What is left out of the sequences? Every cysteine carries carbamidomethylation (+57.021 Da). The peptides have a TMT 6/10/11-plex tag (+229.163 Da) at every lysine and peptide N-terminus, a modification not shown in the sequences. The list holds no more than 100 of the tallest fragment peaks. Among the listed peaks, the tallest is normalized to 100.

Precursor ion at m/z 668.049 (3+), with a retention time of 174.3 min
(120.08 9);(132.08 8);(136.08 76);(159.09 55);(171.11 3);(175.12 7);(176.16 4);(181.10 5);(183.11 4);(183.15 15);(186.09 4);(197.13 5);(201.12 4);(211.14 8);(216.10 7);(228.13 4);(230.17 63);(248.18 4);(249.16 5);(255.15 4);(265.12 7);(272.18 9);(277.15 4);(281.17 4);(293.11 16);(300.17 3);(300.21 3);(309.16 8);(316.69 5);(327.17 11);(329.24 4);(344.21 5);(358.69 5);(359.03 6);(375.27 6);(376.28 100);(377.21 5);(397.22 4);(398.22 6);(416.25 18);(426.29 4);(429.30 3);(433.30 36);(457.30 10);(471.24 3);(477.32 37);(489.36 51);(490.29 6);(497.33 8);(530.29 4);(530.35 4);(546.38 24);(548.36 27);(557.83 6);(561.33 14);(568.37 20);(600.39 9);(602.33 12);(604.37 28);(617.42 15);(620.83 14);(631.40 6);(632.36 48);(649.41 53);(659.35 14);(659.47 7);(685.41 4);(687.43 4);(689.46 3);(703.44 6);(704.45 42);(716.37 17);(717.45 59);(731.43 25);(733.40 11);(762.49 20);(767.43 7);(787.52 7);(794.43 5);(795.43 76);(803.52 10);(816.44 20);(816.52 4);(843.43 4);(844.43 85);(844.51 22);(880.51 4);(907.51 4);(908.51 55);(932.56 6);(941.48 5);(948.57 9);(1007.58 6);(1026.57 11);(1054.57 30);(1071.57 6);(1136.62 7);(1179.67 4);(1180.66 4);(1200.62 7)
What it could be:
- WWGGQPLWITATK, 99%
Matched intensity: 38%
Cleavages seen: 12 of 12
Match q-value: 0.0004
Protein: Autotaxin (ENPP2, Q13822)
Protein's organism: Homo sapiens
Identified fragments: 159.09: immonium W; 230.17: tag ion; 376.28: y1; 397.22: int(PLW); 416.25: b1; 477.32: y2; 530.35: y3-H2O; 548.36: y3; 602.33: b2; 631.40: y4-H2O; 649.41: y4; 659.35: b3; 716.37: b4; 762.49: y5; 816.44: a5; 844.43: b5; 941.48: b6; 948.57: y6; 1026.57: a7; 1054.57: b7

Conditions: The sample was taken from Homo sapiens. Proteolysis was carried out with trypsin. Instrument = Q Exactive; fragmentation = HCD.